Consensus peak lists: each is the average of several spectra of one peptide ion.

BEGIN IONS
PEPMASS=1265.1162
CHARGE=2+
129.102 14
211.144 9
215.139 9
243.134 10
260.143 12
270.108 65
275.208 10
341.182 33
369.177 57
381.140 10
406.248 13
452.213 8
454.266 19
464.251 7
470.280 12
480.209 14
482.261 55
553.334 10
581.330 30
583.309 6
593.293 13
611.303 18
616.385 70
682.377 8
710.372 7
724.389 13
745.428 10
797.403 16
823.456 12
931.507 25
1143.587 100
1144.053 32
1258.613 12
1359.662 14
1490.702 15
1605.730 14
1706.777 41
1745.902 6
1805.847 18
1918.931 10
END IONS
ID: IEPGDVLVTDMTDPDWEPIMKK
How sure: 99%
PTMs: none
Chemical formula: C112H177N25O37S2
Explained intensity: 84%
Protein's organism: Escherichia coli
Stretches of unproven order: I1-E2, P3-V6, P14-D15, P18-I19
Peaks accounted for:
129.102 y1-H2O
211.144 int. PI
215.139 a2
243.134 b2
260.143 int. MK
270.108 int. PGD
275.208 y2
369.177 int. PGDV
406.248 y3
470.280 int. PIMK
482.261 int. PGDVL
581.330 int. PGDVLV
583.309 a6
593.293 b6-H2O
611.303 b6
616.385 y5
724.389 b7
745.428 y6
823.456 b8
931.507 y7
1143.587 y9
1144.053 y20²⁺
1258.613 y10
1359.662 y11
1490.702 y12
1605.730 y13
1706.777 y14
1805.847 y15
1918.931 y16

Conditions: This one is from Escherichia coli. Fragmentation was done with HCD.